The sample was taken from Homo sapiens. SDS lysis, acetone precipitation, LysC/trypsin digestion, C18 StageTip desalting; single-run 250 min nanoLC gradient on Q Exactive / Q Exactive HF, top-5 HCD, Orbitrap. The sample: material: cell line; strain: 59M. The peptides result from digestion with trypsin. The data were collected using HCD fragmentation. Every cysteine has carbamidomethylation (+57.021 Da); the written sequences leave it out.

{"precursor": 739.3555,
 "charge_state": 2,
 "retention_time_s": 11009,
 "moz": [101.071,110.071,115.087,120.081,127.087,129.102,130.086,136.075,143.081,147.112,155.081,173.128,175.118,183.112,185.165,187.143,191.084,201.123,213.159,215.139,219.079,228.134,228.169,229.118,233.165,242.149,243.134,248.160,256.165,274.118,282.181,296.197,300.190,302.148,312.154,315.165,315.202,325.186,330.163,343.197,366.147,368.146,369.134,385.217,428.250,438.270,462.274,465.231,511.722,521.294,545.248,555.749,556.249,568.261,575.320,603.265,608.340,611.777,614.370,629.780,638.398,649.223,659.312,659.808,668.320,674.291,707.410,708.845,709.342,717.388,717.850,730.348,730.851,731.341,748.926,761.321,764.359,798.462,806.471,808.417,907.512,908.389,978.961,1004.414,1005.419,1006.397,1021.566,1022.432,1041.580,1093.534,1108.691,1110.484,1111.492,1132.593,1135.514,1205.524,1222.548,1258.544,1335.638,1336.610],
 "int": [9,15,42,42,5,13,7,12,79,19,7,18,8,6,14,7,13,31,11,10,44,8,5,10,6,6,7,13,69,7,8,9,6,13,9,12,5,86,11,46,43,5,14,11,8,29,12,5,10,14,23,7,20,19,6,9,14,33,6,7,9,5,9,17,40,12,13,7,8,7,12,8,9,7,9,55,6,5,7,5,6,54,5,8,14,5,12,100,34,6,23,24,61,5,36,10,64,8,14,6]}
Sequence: [+43.0058]-VLSLNFSECHTK [99%]
Modifications: carbamylation on the N-terminus
Molecular formula: C63H100N18O21S
Monoisotopic mass: 1476.7031 Da
Protein's organism: Homo sapiens
Order taken from the database: none
Fragment annotation: 147.112 y1; 248.160 y2; 385.217 y3; 545.248 y4; 674.291 y5; 761.321 y6; 908.389 y7; 1022.432 y8; 511.722 y8^2; 1135.514 y9; 568.261 y9^2; 1222.548 y10; 611.777 y10^2; 1335.638 y11; 668.320 y11^2; 143.081 b1; 256.165 b2; 343.197 b3; 717.388 b6; 129.102 y1-H2O; 130.086 y1-NH3; 1004.414 y8-H2O; 1205.524 y10-NH3; 603.265 y10-NH3^2; 659.312 y11-H2O^2; 659.808 y11-NH3^2; 325.186 b3-H2O; 438.270 b4-H2O; 115.087 a1; 228.169 a2; 315.202 a3; 730.348 precursor-H2O^2; 173.128 LS-CO internal; 183.112 LS-H2O internal; 201.123 LS internal; 228.134 LN internal; 315.165 SLN internal; 428.250 LSLN internal; 110.071 immonium H; 120.081 immonium F; 730.851 precursor-H2O^2 iso1